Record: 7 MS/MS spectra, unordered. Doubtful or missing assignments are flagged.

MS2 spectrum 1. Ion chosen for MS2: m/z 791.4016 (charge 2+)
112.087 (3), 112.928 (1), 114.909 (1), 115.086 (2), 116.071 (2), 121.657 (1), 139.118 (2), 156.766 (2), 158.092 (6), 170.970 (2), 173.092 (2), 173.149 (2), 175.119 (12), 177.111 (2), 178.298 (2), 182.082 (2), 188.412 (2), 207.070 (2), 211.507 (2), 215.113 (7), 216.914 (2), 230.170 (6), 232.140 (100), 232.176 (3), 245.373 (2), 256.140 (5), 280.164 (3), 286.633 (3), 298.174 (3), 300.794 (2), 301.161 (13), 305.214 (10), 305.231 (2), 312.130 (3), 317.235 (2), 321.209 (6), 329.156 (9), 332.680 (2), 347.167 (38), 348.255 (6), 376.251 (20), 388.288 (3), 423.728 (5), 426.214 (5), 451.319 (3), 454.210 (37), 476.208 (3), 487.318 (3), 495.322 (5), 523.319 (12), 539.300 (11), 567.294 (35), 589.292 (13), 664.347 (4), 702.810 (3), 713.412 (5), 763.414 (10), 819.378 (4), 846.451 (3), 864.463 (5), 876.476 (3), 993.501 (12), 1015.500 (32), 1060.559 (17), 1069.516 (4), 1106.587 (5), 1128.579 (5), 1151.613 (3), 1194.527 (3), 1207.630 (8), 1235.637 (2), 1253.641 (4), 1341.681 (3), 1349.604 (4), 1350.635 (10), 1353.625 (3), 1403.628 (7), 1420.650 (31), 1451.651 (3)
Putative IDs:
1) [+304.2071]-C[+45.9877]LPVTELEN[+0.9840]GR 90%
Species: Mus musculus
Identified fragments: 175.119 y1 | 232.140 y2 | 347.167 y3 | 476.208 y4 | 589.292 y5 | 819.378 y7 | 1015.500 y9 | 1128.579 y10 | 454.210 b1 | 567.294 b2 | 664.347 b3 | 763.414 b4 | 864.463 b5 | 993.501 b6 | 1106.587 b7 | 1235.637 b8 | 158.092 y1-NH3 | 215.113 y2-NH3 | 329.156 y3-H2O | 286.633 y5-NH3^2+ | 846.451 b5-H2O | 426.214 a1 | 539.300 a2 | 1207.630 a8 | 280.164 int PVT-H2O | 298.174 int PVT | 112.087 immonium R-NH3 | 305.214 whole tag

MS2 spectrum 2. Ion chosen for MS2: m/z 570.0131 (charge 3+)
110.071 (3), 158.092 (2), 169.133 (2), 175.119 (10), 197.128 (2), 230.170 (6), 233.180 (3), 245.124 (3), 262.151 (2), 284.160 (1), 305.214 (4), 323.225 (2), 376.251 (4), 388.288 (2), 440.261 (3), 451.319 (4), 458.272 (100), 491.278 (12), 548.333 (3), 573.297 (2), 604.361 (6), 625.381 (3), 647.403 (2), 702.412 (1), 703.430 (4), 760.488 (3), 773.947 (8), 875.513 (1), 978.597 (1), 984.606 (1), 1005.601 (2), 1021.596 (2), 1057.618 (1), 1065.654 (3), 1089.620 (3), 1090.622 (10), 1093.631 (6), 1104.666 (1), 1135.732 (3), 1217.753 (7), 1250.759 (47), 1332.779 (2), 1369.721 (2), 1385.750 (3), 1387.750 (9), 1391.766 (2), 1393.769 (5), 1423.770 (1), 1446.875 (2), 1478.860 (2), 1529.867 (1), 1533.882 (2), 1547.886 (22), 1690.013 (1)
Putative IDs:
1) [TMTpro]-ADIVK[TMTpro]DPVSR 99%
Modifications: a TMTpro tag on the N-terminus and a TMTpro tag on K5; Molecular formula: C63[13C]14H132N16[15N]4O22; Bond coverage: 8 of 9; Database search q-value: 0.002; Species: Mus musculus
Identified fragments: 175.119 y1 | 262.151 y2 | 458.272 y4 | 573.297 y5 | 1005.601 y6 | 1104.666 y7 | 1217.753 y8 | 1332.779 y9 | 376.251 b1 | 491.278 b2 | 604.361 b3 | 703.430 b4 | 1135.732 b5 | 1250.759 b6 | 1446.875 b8 | 158.092 y1-NH3 | 245.124 y2-NH3 | 440.261 y4-H2O | 169.133 int PV-CO | 197.128 int PV | 284.160 int PVS | 548.333 int K[TMTpro]D | 647.403 int VK[TMTpro]D | 760.488 int DIVK[TMTpro] | 305.214 whole tag

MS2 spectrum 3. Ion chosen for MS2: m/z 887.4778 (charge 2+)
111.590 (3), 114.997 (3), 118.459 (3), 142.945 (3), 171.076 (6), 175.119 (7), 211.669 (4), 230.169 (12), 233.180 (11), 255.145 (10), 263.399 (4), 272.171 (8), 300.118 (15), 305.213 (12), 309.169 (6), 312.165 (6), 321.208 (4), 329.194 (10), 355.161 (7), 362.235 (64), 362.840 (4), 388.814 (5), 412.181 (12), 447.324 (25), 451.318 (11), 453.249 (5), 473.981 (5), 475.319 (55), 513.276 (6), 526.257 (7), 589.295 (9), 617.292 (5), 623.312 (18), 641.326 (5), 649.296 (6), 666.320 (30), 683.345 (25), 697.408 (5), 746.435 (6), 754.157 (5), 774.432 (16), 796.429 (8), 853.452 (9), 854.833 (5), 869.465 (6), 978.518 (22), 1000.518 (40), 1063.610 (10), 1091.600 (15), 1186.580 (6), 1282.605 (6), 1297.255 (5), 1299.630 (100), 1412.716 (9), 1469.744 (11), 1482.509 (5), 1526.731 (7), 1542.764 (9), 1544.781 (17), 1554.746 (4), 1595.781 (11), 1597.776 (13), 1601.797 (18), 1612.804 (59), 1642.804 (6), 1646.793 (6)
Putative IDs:
1) [TMTpro]-GLP[Oxidation]GEFGLP[Oxidation]GP[Oxidation]AGPR 75%
Identified fragments: 175.119 y1 | 272.171 y2 | 329.194 y3 | 513.276 y5 | 683.345 y7 | 796.429 y8 | 853.452 y9 | 1000.518 y10 | 1186.580 y12 | 1299.630 y13 | 1412.716 y14 | 362.235 b1 | 475.319 b2 | 774.432 b5 | 978.518 b7 | 1091.600 b8 | 255.145 y2-NH3 | 312.165 y3-NH3 | 666.320 y7-NH3 | 1282.605 y13-NH3 | 447.324 a2 | 746.435 a5 | 1063.610 a8 | 171.076 int P[Oxidation]G | 300.118 int P[Oxidation]GE | 355.161 int P[Oxidation]GP[Oxidation]A | 412.181 int P[Oxidation]GP[Oxidation]AG | 617.292 int P[Oxidation]GEFGL | 305.213 whole tag

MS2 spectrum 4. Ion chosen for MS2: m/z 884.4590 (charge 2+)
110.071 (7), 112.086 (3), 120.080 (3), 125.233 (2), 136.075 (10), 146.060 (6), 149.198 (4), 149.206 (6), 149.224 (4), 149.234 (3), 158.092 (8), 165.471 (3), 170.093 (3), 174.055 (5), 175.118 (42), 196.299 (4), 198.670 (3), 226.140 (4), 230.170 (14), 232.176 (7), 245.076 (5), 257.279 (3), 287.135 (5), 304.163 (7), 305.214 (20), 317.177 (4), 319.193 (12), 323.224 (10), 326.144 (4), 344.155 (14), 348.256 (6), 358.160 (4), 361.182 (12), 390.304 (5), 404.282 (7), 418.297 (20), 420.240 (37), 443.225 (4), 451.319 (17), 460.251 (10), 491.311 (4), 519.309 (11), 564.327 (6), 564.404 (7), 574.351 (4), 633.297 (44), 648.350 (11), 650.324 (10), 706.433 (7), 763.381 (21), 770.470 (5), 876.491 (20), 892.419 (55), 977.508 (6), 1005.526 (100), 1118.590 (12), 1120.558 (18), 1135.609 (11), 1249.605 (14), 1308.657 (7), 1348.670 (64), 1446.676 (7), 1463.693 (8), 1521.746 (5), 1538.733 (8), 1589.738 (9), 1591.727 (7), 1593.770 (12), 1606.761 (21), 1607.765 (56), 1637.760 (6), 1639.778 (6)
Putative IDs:
1) [TMTpro]-DVEDEILW[Trp->Kynurenin]VGER 90%
Modifications: a TMTpro tag on the N-terminus and oxidation to kynurenine on W8; Molecular formula: C71[13C]7H123N17[15N]2O27; Bond coverage: 10 of 11; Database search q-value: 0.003; Species: Mus musculus
Identified fragments: 175.118 y1 | 304.163 y2 | 361.182 y3 | 460.251 y4 | 650.324 y5 | 876.491 y7 | 1005.526 y8 | 1120.558 y9 | 1249.605 y10 | 1348.670 y11 | 420.240 b1 | 519.309 b2 | 648.350 b3 | 763.381 b4 | 892.419 b5 | 1118.590 b7 | 1308.657 b8 | 158.092 y1-NH3 | 287.135 y2-NH3 | 344.155 y3-NH3 | 443.225 y4-NH3 | 633.297 y5-NH3 | 491.311 a2 | 245.076 int ED | 358.160 int DEI | 112.086 immonium R-NH3 | 305.214 whole tag

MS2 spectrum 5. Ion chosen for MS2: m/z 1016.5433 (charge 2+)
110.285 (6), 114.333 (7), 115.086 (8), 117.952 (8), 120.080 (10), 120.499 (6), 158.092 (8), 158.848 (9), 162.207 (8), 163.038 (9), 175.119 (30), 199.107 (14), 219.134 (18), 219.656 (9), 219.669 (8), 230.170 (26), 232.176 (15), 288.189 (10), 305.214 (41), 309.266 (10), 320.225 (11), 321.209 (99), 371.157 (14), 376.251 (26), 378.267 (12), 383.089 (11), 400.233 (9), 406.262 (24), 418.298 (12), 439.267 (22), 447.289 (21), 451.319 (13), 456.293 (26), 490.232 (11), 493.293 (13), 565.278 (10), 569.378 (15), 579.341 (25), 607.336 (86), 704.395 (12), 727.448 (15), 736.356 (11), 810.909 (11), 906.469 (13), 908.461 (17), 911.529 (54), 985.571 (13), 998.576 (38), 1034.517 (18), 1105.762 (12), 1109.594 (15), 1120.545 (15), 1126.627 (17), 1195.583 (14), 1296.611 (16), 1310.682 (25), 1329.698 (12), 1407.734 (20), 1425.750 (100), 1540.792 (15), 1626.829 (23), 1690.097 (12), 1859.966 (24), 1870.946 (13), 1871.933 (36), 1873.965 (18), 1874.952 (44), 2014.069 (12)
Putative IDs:
1) [TMTpro]-TSNPW[Oxidation]QSPSGTLPALR 70%
2) [TMTpro]-TSNP[Oxidation]WQSPSGTLPALR 5%
Same sequence; the site is what is uncertain.
Identified fragments (best match): 175.119 y1 | 456.293 y4 | 569.378 y5 | 727.448 y7 | 911.529 y9 | 998.576 y10 | 1126.627 y11 | 1425.750 y13 | 1626.829 y15 | 406.262 b1 | 493.293 b2 | 607.336 b3 | 704.395 b4 | 906.469 b5 | 1034.517 b6 | 158.092 y1-NH3 | 439.267 y4-NH3 | 1109.594 y11-NH3 | 1310.682 y12-H2O | 1407.734 y13-H2O | 378.267 a1 | 579.341 a3 | 305.214 whole tag

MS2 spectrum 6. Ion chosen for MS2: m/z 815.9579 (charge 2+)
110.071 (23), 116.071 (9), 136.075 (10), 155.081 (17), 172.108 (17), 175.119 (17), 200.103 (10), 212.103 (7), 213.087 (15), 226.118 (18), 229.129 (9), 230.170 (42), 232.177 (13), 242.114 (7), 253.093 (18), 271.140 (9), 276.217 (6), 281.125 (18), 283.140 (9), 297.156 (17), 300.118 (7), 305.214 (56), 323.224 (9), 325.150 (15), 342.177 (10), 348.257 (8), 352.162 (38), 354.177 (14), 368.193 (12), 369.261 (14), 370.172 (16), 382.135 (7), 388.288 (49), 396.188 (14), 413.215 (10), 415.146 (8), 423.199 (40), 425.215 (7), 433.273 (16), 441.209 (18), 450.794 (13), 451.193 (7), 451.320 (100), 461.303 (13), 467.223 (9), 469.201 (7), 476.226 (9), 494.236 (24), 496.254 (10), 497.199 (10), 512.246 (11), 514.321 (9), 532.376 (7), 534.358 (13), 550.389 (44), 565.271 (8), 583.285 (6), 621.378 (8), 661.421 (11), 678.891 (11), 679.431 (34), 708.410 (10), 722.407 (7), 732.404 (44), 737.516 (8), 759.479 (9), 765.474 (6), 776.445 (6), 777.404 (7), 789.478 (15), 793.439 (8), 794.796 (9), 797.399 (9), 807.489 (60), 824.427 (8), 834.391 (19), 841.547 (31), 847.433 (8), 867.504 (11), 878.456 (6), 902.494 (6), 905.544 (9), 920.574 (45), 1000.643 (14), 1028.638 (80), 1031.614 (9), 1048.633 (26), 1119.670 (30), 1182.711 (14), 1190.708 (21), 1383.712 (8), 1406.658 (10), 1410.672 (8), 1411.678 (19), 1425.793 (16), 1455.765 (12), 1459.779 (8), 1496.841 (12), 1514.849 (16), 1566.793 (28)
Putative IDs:
1) ASGPGAAAQIQEVK[TMTpro] 99%
Modifications: a TMTpro tag on K14; Molecular formula: C64[13C]7H120N18[15N]2O23; Bond coverage: 10 of 13; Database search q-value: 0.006; Species: Mus musculus
Identified fragments: 451.320 y1 | 550.389 y2 | 679.431 y3 | 807.489 y4 | 920.574 y5 | 1048.633 y6 | 1119.670 y7 | 1190.708 y8 | 708.410 y11^2+ | 370.172 b5 | 441.209 b6 | 512.246 b7 | 583.285 b8 | 824.427 b10 | 532.376 y2-H2O | 661.421 y3-H2O | 789.478 y4-H2O | 1031.614 y6-NH3 | 352.162 b5-H2O | 423.199 b6-H2O | 494.236 b7-H2O | 565.271 b8-H2O | 342.177 a5 | 413.215 a6 | 200.103 int GAA | 212.103 int GPG | 226.118 int PGA | 242.114 int SGP | 271.140 int AAQ | 283.140 int GPGA | 297.156 int PGAA | 368.193 int PGAAA | 496.254 int PGAAAQ | 305.214 whole tag

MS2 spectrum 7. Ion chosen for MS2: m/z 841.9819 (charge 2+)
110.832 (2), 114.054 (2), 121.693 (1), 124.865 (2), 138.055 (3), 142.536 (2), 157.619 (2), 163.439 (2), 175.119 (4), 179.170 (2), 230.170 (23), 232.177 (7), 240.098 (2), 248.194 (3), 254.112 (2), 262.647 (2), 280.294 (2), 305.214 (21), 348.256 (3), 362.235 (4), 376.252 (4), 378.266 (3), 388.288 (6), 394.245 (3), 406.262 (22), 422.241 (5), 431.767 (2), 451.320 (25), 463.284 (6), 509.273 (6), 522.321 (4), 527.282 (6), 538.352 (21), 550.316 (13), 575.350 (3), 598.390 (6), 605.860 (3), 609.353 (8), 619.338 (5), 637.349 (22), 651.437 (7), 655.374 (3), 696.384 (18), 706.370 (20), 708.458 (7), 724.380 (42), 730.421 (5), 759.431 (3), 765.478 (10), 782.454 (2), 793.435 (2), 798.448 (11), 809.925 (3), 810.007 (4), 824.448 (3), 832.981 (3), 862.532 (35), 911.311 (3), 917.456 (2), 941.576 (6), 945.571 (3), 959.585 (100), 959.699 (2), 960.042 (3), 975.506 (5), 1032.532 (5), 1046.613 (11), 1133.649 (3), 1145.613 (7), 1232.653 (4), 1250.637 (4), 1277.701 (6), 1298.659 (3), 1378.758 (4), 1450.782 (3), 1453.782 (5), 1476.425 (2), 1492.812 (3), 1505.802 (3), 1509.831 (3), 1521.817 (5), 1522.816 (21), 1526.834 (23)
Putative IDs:
1) [TMTpro]-TGSSSPPGGLSK[TMTpro] 99%
Modifications: a TMTpro tag on the N-terminus and a TMTpro tag on K12; Molecular formula: C60[13C]14H125N15[15N]4O24; Bond coverage: 11 of 11; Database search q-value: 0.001; Species: Mus musculus
Identified fragments: 451.320 y1 | 538.352 y2 | 651.437 y3 | 708.458 y4 | 765.478 y5 | 862.532 y6 | 431.767 y6^2+ | 959.585 y7 | 1046.613 y8 | 1133.649 y9 | 1277.701 y11 | 406.262 b1 | 463.284 b2 | 550.316 b3 | 637.349 b4 | 724.380 b5 | 975.506 b8 | 1032.532 b9 | 1145.613 b10 | 1232.653 b11 | 941.576 y7-H2O | 619.338 b4-H2O | 706.370 b5-H2O | 378.266 a1 | 522.321 a3 | 609.353 a4 | 696.384 a5 | 832.981 precursor-H2O^2+ | 422.241 int PPGGL | 509.273 int PPGGLS | 305.214 whole tag

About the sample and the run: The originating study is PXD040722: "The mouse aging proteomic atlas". Organism of origin: Mus musculus. Enzyme used for proteolysis: trypsin. The mass spectrometer used for acquisition was Orbitrap Fusion Lumos.